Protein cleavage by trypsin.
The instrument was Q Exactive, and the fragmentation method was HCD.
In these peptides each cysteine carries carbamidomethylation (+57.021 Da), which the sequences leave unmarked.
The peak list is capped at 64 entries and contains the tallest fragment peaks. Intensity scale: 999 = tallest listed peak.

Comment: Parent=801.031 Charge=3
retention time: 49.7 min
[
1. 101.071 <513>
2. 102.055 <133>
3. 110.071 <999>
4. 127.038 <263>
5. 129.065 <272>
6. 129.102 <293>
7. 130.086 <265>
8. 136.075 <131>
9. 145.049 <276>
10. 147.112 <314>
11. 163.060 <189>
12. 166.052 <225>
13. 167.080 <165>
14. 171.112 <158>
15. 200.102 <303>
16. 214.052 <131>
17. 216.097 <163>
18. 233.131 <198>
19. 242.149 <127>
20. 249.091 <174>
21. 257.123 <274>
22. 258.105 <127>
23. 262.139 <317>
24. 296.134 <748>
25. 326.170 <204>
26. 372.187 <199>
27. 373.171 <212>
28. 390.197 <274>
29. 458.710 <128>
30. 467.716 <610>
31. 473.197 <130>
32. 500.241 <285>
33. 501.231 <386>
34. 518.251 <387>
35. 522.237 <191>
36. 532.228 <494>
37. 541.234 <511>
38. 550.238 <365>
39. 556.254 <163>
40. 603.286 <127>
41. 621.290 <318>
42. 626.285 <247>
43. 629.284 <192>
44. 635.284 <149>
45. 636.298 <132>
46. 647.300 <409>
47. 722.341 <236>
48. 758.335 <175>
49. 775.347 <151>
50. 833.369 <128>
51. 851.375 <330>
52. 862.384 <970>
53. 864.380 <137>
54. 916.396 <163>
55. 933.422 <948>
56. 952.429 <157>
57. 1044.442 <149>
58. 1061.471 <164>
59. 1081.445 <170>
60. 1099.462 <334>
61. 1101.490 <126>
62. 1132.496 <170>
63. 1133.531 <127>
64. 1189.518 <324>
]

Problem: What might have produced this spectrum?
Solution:
  TGHPLDTETM(+15.99)IGAQASQEQQDK - 0.99

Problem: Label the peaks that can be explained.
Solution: [(110.07, "imm(H)"), (862.38, "y7"), (933.42, "y8"), (296.13, "b3"), (467.72, "b9-H2O(2+)"), (101.07, "imm(Q)"), (541.23, "b10-H2O(2+)"), (647.30, "y5"), (518.25, "y4"), (501.23, "y4-NH3"), (550.24, "b10(2+)"), (1099.46, "b10"), (851.38, "b8"), (1189.52, "y11"), (621.29, "b6"), (262.14, "y2"), (147.11, "y1"), (200.10, "internal-AQ"), (129.10, "y1-H2O"), (500.24, "y4-H2O"), (257.12, "internal-QQ"), (390.20, "y3"), (129.07, "internal-GA"), (130.09, "y1-NH3"), (626.29, "b12-H2O(2+)"), (722.34, "b7"), (373.17, "y3-NH3"), (326.17, "internal-PLD"), (372.19, "y3-H2O"), (629.28, "y5-H2O"), (522.24, "y9-H2O(2+)"), (758.34, "y6-NH3"), (1081.45, "b10-H2O"), (1132.50, "y10"), (1061.47, "y9"), (556.25, "internal-PLDTE"), (216.10, "internal-SQ"), (916.40, "y8-NH3"), (171.11, "internal-IG"), (952.43, "b9"), (775.35, "y6"), (635.28, "b12(2+)"), (1044.44, "y9-NH3"), (102.06, "imm(E)"), (473.20, "internal-SQEQ"), (458.71, "y8-NH3(2+)"), (833.37, "b8-H2O"), (603.29, "b6-H2O"), (242.15, "internal-IGA"), (258.11, "internal-QE")]

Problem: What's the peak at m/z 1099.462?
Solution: That peak, m/z 1099.462, is b10: the first 10 residues (TGHPLDTETM), charge 1+.